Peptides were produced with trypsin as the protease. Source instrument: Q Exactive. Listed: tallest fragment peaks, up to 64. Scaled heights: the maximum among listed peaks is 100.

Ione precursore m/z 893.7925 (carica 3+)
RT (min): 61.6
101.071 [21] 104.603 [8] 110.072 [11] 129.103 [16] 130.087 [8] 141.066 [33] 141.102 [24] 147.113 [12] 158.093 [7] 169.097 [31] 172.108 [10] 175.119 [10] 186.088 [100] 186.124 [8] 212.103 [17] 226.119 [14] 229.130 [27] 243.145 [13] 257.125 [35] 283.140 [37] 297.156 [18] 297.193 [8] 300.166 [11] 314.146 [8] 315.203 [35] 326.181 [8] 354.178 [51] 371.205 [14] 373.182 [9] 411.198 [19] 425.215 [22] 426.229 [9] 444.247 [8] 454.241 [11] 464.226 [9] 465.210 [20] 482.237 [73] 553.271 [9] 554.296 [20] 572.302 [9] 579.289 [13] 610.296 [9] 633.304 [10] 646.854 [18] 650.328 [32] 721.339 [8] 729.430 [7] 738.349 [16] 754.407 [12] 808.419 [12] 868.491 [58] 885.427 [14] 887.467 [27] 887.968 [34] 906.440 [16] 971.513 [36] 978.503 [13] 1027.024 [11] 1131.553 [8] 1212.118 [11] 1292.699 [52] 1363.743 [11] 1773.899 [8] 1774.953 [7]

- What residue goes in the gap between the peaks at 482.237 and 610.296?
  gap=128.059; residue=glutamine (Q); residue mass=128.059

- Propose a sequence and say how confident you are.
  GGAAPAGQQPAPGQQAPAQQPAKQEPAK
How sure: 0.99

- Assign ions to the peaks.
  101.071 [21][imm. Q] 104.603 [8][n/a] 110.072 [11][n/a] 129.103 [16][y1-H2O] 130.087 [8][y1-NH3] 141.066 [33][n/a] 141.102 [24][internal AP-CO] 147.113 [12][y1] 158.093 [7][a3] 169.097 [31][internal AP] 172.108 [10][n/a] 175.119 [10][n/a] 186.088 [100][b3] 186.124 [8][n/a] 212.103 [17][n/a] 226.119 [14][internal QP] 229.130 [27][a4] 243.145 [13][n/a] 257.125 [35][b4] 283.140 [37][internal PGQ] 297.156 [18][internal QPA] 297.193 [8][y3-H2O] 300.166 [11][n/a] 314.146 [8][internal GQQ] 315.203 [35][y3] 326.181 [8][a5] 354.178 [51][b5] 371.205 [14][n/a] 373.182 [9][n/a] 411.198 [19][internal GQQP] 425.215 [22][b6] 426.229 [9][n/a] 444.247 [8][y4] 454.241 [11][a7] 464.226 [9][b7-H2O] 465.210 [20][n/a] 482.237 [73][b7] 553.271 [9][n/a] 554.296 [20][y5-H2O] 572.302 [9][y5] 579.289 [13][internal PAGQQP] 610.296 [9][b8] 633.304 [10][n/a] 646.854 [18][y12 2+] 650.328 [32][n/a] 721.339 [8][n/a] 729.430 [7][n/a] 738.349 [16][b9] 754.407 [12][y7-NH3] 808.419 [12][n/a] 868.491 [58][y8] 885.427 [14][n/a] 887.467 [27][y17 2+] 887.968 [34][y17 2+ iso1] 906.440 [16][b11] 971.513 [36][y19 2+] 978.503 [13][n/a] 1027.024 [11][y20-NH3 2+] 1131.553 [8][n/a] 1212.118 [11][y24 2+] 1292.699 [52][y12] 1363.743 [11][y13] 1773.899 [8][n/a] 1774.953 [7][n/a]